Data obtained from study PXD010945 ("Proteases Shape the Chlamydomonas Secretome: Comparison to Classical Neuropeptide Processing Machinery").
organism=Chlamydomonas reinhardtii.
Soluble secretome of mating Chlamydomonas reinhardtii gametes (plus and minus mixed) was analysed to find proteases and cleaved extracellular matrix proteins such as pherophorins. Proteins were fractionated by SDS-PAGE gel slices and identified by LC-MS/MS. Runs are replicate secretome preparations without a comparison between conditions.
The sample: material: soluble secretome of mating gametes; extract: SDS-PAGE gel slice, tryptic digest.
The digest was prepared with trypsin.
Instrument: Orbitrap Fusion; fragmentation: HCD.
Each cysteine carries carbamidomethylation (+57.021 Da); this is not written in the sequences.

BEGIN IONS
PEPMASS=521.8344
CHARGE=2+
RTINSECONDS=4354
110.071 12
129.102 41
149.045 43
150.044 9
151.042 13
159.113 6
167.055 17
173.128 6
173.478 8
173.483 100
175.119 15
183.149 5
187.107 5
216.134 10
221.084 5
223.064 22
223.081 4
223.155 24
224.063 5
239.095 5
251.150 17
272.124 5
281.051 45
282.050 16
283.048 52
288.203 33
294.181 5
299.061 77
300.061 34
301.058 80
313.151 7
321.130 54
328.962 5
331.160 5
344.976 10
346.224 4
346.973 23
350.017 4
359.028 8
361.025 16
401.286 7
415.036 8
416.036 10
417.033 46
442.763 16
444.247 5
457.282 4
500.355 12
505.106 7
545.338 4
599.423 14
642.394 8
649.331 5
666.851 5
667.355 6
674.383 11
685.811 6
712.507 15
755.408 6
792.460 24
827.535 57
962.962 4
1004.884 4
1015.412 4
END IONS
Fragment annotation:
  175.119 y1+
  288.203 y2+
  401.286 y3+
  500.355 y4+
  599.423 y5+
  712.507 y6+
  827.535 y7+
  216.134 b2+
  331.160 b3+
  444.247 b4+
  313.151 b3-H2O+
Candidate: SKDLVVLLR [confident]
PTMs: none
Mass error: -0.4 ppm
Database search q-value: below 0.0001
Order not shown by the fragments: S1-K2